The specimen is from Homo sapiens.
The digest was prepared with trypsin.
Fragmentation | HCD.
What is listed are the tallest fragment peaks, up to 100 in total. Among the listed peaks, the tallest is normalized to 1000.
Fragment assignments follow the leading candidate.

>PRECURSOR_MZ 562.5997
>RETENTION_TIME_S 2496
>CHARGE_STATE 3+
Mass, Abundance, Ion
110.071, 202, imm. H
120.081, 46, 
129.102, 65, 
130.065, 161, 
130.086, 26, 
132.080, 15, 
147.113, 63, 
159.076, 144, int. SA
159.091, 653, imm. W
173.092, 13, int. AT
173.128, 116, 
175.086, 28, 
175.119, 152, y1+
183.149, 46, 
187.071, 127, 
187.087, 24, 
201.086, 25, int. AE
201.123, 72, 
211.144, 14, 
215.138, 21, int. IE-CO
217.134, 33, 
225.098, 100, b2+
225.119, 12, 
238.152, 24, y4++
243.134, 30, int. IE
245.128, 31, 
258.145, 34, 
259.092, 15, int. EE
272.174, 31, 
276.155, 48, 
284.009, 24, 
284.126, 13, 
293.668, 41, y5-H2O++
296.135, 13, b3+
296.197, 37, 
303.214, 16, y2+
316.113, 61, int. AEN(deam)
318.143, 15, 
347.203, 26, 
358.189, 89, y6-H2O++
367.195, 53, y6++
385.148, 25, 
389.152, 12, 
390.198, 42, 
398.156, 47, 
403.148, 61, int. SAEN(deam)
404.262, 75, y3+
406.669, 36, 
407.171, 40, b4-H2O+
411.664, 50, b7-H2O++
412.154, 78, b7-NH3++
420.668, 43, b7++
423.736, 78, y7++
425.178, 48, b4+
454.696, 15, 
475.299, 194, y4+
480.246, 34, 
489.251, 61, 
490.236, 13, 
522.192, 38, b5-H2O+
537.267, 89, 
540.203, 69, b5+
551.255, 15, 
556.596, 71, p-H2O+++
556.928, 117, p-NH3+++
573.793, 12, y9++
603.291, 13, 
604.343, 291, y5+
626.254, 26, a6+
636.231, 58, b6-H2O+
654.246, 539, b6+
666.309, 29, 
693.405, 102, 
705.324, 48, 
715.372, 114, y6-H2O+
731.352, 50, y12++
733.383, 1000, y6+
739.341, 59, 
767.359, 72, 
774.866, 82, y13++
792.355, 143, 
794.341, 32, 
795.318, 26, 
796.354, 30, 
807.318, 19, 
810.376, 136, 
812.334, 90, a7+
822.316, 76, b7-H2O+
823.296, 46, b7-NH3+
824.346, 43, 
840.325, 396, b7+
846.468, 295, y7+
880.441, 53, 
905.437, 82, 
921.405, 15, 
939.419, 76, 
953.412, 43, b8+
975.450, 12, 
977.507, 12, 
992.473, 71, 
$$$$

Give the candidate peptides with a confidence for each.
HSAEN(deam)NWIEEATKR
Assignment confidence: high, 98%

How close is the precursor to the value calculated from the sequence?
Error -1.9 ppm vs. calculated m/z 562.6008.